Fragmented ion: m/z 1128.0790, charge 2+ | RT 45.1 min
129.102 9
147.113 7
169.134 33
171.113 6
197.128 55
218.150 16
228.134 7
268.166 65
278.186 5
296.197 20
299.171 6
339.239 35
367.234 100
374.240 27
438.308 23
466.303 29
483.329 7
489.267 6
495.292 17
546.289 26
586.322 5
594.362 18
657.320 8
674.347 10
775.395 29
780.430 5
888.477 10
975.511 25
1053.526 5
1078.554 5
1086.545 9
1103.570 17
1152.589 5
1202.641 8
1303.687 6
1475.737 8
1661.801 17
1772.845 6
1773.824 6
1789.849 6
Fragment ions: {"y(1) +K": 147.113, "y(2) +A": 218.150, "y(4) +GV": 374.240, "y(5) +D": 489.267, "y(6) +G": 546.289, "y(7) +Q": 674.347, "y(8) +T": 775.395, "y(9) +L": 888.477, "y(10) +S": 975.511, "y(11) +Q": 1103.570, "y(12) +V": 1202.641, "y(13) +T": 1303.687, "y(14) +D[Carbamidomethyl]": 1475.737, "y(16) +GE": 1661.801, "y(17) +Q": 1789.849, "y(21)(2+)": 1078.554, "b(2) +VP": 197.128, "b(3) +V": 296.197, "b(4) +A": 367.234, "b(5) +V": 466.303, "b(6) +Q": 594.362, "b(8) +GE": 780.430, "b(10) +D[Carbamidomethyl]T": 1053.526, "b(11) +V": 1152.589, "y(1)-H2O": 129.102, "y(7)-NH3": 657.320, "y(11)-NH3": 1086.545, "y(17)-NH3": 1772.845, "b(3)-H2O": 278.186, "a(2)": 169.134, "a(4)": 339.239, "a(5)": 438.308, "int VA": 171.113, "int VQ": 228.134, "int PVA": 268.166, "int AVQ": 299.171, "int PVAVQ": 495.292}
Possible identities:
  VPVAVQGED[Carbamidomethyl]TVQSLTQGDGVAK [highly likely]
Formula: C95H159N27O36 | Backbone bonds with an ion: 19 of 21 | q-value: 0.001 | Protein match: Complement C3 (C3, P01024)

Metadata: This sample is of Homo sapiens origin. Conditions of this sample: material: brain tumor tissue lysate; treatment: immunoprecipitation with anti-ANXA2 antibody; extract: ANXA2 immunoprecipitate, SDS-PAGE separated. Cleavage enzyme: trypsin. The instrument in this experiment was Q Exactive; ions were fragmented by HCD.